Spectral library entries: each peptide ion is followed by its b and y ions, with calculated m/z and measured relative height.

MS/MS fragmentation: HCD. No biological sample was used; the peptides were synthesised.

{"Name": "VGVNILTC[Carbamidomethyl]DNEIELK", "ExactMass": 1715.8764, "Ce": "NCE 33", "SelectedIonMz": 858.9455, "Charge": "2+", "mz_values": [147.113, 157.097, 256.166, 260.197, 370.208, 389.239, 483.293, 502.324, 510.737, 561.261, 596.377, 617.803, 631.366, 697.424, 745.409, 860.436, 1020.467, 1121.514, 1215.567, 1234.598, 1347.682, 1461.725, 1560.794, 1617.815], "intensity_values": [14, 14, 16, 18, 43, 19, 30, 19, 1, 2, 7, 2, 6, 1, 16, 15, 39, 100, 3, 97, 16, 13, 1, 1], "label": ["y1", "b2", "b3", "y2", "b4", "y3", "b5", "y4", "y8++", "y9++", "b6", "y10++", "y5", "b7", "y6", "y7", "y8", "y9", "b11", "y10", "y11", "y12", "y13", "y14"]}

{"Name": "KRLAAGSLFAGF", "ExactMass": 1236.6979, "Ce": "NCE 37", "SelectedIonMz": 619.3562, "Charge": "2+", "mz_values": [166.086, 223.108, 285.203, 294.145, 342.711, 398.287, 399.253, 441.213, 469.325, 472.787, 508.306, 536.817, 540.362, 597.383, 684.415, 797.499, 944.568, 1015.605, 1072.626], "intensity_values": [100, 71, 5, 12, 9, 2, 20, 2, 8, 6, 4, 2, 13, 11, 35, 80, 42, 15, 16], "label": ["y1", "y2", "b2", "y3", "b7++", "b3", "b8++", "y4", "b4", "b9++", "b10++", "b11++", "b5", "b6", "b7", "b8", "b9", "b10", "b11"]}

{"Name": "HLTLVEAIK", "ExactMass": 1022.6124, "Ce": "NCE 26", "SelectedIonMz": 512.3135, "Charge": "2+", "mz_values": [147.113, 251.150, 260.197, 331.234, 347.200, 352.198, 382.719, 439.261, 460.277, 465.282, 559.345, 564.350, 672.429, 693.393, 764.430, 773.477, 877.514, 886.561], "intensity_values": [27, 62, 6, 8, 4, 6, 4, 3, 5, 3, 5, 5, 9, 12, 29, 100, 15, 36], "label": ["y1", "b2", "y2", "y3", "b6++", "b3", "b7++", "b8++", "y4", "b4", "y5", "b5", "y6", "b6", "b7", "y7", "b8", "y8"]}

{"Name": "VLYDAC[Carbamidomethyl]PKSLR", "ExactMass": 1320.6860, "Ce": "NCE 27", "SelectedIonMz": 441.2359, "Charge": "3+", "mz_values": [175.119, 213.160, 252.169, 288.203, 300.695, 375.235, 380.710, 416.229, 473.742, 474.236, 503.330, 555.274, 600.383, 611.816, 760.413, 831.451, 946.477, 947.466, 1109.541], "intensity_values": [3, 11, 1, 1, 2, 3, 6, 23, 22, 10, 1, 100, 29, 24, 5, 6, 5, 2, 1], "label": ["y1", "b2", "y4++", "y2", "y5++", "y3", "y6++", "y7++", "y8++", "b8++", "y4", "y9++", "y5", "y10++", "y6", "y7", "y8", "b8", "y9"]}

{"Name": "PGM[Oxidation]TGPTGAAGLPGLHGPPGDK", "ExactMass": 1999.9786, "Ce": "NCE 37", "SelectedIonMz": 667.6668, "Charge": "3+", "mz_values": [147.113, 155.081, 302.117, 319.161, 354.177, 403.165, 416.214, 460.186, 487.756, 513.267, 570.288, 707.347, 715.308, 786.345, 820.431, 877.453, 914.404, 974.505, 1027.488, 1144.611, 1215.648], "intensity_values": [33, 64, 25, 6, 20, 9, 27, 9, 61, 77, 79, 42, 15, 22, 7, 13, 12, 100, 7, 10, 9], "label": ["y1", "b2", "b3", "y3", "y7++", "b4", "y4", "b5", "y10++", "y5", "y6", "y7", "b8", "b9", "y8", "y9", "b11", "y10", "b12", "y12", "y13"]}

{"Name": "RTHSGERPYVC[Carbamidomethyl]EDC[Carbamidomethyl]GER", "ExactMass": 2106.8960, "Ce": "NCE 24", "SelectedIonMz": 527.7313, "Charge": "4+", "mz_values": [175.119, 198.111, 241.627, 261.110, 304.162, 307.827, 318.624, 334.659, 361.183, 362.181, 383.145, 395.204, 448.547, 463.161, 491.561, 521.214, 529.904, 542.768, 571.903, 583.247, 592.302, 636.241, 668.311, 672.317, 736.839, 765.283, 785.325, 794.352, 813.835, 857.351, 925.314], "intensity_values": [8, 12, 12, 6, 3, 2, 14, 2, 47, 15, 4, 51, 44, 25, 31, 79, 82, 29, 4, 3, 100, 67, 4, 33, 20, 44, 4, 23, 13, 11, 14], "label": ["y1", "b3++", "b4++", "y4++", "y2", "b8+++", "y5++", "b6++", "y3", "b9+++", "y6++", "b10+++", "b11+++", "y7++", "b12+++", "y4", "b13+++", "b9++", "y14+++", "b14+++", "b10++", "y5", "b6", "b11++", "b12++", "y6", "y12++", "b13++", "y13++", "y14++", "y7"]}

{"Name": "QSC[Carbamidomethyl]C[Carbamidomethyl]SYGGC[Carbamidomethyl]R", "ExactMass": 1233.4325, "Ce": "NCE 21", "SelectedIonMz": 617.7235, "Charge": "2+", "mz_values": [175.119, 216.098, 335.150, 376.129, 392.171, 449.193, 510.178, 612.256, 699.288, 859.319, 1019.349], "intensity_values": [10, 7, 7, 11, 31, 100, 38, 66, 60, 51, 32], "label": ["y1", "b2", "y2", "b3", "y3", "y4", "y8++", "y5", "y6", "y7", "y8"]}

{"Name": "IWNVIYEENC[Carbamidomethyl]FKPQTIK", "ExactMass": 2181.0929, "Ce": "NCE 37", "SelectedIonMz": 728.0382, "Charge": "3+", "mz_values": [147.113, 260.197, 300.171, 361.245, 414.214, 489.303, 511.279, 513.282, 586.356, 626.366, 632.821, 697.343, 714.451, 778.874, 835.416, 861.519, 884.951, 1021.550, 1135.593, 1264.635, 1393.678, 1556.741, 1669.825], "intensity_values": [23, 9, 63, 18, 37, 4, 2, 7, 100, 1, 4, 5, 16, 7, 4, 10, 1, 6, 8, 7, 8, 7, 1], "label": ["y1", "y2", "b2", "y3", "b3", "y4", "y8++", "b4", "y5", "b5", "y10++", "y11++", "y6", "y12++", "y13++", "y7", "y14++", "y8", "y9", "y10", "y11", "y12", "y13"]}